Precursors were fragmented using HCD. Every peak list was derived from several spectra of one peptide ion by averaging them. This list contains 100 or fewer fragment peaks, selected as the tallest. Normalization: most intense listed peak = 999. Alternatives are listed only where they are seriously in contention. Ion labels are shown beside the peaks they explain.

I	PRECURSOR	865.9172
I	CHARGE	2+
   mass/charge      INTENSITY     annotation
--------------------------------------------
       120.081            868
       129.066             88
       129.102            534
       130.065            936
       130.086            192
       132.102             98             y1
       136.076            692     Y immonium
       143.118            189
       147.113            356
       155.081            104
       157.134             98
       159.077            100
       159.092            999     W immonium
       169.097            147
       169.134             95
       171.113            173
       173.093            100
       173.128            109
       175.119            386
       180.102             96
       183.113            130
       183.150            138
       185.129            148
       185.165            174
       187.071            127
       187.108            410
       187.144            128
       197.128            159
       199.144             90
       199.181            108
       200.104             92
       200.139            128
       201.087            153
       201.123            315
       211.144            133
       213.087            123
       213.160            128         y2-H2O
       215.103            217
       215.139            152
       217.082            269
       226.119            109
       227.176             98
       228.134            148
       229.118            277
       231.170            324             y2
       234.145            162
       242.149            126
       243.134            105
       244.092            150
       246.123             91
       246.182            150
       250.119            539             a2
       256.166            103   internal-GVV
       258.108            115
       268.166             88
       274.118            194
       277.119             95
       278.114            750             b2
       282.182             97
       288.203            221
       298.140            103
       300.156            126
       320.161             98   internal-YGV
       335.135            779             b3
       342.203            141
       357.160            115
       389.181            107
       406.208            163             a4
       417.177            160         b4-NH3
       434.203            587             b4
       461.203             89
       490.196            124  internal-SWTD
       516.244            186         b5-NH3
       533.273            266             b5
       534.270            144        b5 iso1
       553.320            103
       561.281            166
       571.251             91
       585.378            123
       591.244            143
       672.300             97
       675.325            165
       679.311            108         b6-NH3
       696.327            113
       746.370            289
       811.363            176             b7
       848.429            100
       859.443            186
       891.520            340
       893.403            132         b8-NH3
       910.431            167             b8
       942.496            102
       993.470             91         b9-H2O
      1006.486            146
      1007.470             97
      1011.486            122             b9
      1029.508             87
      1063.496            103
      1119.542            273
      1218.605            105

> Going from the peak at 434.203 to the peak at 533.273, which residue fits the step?
For a gap of 99.070, the match is valine (V), with residue mass 99.068.

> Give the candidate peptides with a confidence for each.
NYGVVYDVTSWTDVL
Reliability: confident

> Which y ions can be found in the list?
y1 and y2.

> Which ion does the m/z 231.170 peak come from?
m/z 231.170 represents y2, namely the last 2 residues (VL), charge 1+.

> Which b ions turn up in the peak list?
b2, b3, b4, b5, b7, b8 and b9.

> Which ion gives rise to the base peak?
Ion: W immonium. m/z: 159.092. Corresponds to the immonium ion of tryptophan.